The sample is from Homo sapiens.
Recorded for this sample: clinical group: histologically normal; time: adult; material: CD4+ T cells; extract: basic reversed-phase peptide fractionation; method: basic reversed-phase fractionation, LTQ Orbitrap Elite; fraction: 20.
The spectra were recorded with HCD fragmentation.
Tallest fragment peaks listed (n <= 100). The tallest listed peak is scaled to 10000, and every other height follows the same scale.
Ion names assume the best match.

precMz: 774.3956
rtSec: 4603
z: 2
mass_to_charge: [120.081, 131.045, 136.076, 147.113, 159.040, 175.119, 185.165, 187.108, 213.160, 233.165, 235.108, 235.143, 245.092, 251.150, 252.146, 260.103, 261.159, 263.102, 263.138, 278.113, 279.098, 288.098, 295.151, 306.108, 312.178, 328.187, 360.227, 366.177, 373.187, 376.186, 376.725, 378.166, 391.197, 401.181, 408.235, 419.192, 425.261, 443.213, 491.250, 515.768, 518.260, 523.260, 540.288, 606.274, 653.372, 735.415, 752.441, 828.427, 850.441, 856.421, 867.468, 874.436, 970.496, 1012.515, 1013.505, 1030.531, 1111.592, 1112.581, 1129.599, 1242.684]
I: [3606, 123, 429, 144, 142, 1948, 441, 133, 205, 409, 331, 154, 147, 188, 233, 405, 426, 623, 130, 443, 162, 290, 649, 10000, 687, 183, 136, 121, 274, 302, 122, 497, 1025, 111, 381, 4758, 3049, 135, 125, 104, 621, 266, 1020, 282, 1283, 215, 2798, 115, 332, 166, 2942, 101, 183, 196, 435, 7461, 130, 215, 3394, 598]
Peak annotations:
m/z 120.081: imm F
m/z 131.045: a1
m/z 136.076: imm Y
m/z 159.040: b1
m/z 175.119: y1
m/z 185.165: internal LV-CO
m/z 213.160: internal LV
m/z 233.165: internal FL-CO
m/z 235.143: internal VY-CO
m/z 251.150: internal LH
m/z 261.159: internal FL
m/z 263.138: internal VY
m/z 278.113: a2
m/z 279.098: internal YD
m/z 288.098: b2-H2O
m/z 295.151: y2-NH3
m/z 306.108: b2
m/z 312.178: y2
m/z 328.187: internal DVL
m/z 360.227: internal FLV
m/z 366.177: internal DLH
m/z 376.725: y6^2+
m/z 378.166: internal VYD
m/z 391.197: a3
m/z 401.181: b3-H2O
m/z 408.235: y3-NH3
m/z 419.192: b3
m/z 425.261: y3
m/z 443.213: internal DVLD
m/z 491.250: internal LVYD
m/z 515.768: y8^2+
m/z 518.260: b4
m/z 523.260: y4-NH3
m/z 540.288: y4
m/z 653.372: y5
m/z 735.415: y6-NH3
m/z 752.441: y6
m/z 850.441: y7-NH3
m/z 867.468: y7
m/z 1012.515: y8-H2O
m/z 1013.505: y8-NH3
m/z 1030.531: y8
m/z 1111.592: y9-H2O
m/z 1112.581: y9-NH3
m/z 1129.599: y9
m/z 1242.684: y10
Putative IDs:
1) (+43.01)-DFLVYDVLDLHR (99%)
Elemental formula: C71H106N18O21; Calculated monoisotopic mass: 1546.7780 Da; Mass error: -0.9 ppm; Matched intensity: 94%; Bonds covered: 11 of 11; Protein's organism: Homo sapiens; Neutral mass: 1546.777 Da